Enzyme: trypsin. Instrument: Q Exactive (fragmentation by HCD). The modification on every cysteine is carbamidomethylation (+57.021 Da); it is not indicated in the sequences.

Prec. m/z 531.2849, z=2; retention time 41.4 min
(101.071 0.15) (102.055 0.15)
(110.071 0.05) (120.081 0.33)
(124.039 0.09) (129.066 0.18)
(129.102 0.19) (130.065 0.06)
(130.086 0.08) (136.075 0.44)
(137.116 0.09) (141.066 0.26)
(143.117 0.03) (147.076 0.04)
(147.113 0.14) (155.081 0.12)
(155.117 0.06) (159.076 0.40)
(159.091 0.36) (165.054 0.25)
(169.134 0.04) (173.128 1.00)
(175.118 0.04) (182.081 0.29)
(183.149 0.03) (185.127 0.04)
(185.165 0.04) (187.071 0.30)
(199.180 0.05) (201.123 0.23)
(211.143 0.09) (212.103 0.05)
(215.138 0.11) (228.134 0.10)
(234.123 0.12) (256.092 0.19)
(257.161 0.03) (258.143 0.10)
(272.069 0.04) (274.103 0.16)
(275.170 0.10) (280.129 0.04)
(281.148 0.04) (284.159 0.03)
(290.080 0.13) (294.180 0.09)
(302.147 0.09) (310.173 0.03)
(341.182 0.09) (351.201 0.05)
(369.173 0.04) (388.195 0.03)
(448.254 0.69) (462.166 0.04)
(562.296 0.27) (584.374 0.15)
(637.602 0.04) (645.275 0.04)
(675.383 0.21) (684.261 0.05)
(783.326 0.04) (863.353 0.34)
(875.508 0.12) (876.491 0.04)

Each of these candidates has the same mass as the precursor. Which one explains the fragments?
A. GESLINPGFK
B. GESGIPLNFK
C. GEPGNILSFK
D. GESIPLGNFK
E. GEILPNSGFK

A
For the b and y ions, the match counts are 8 for A, 5 for B, 4 for C, 6 for D and 5 for E.

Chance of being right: 99%
Interpreted peaks: 448.254 = y4 | 159.076 = a2 | 120.081 = imm F | 187.071 = b2 | 562.296 = y5 | 675.383 = y6 | 129.102 = y1-H2O | 256.092 = b3-H2O | 274.103 = b3 | 102.055 = imm E | 147.113 = y1 | 302.147 = PGF internal | 294.180 = y2 | 130.086 = y1-NH3 | 351.201 = y3 | 369.173 = b4-H2O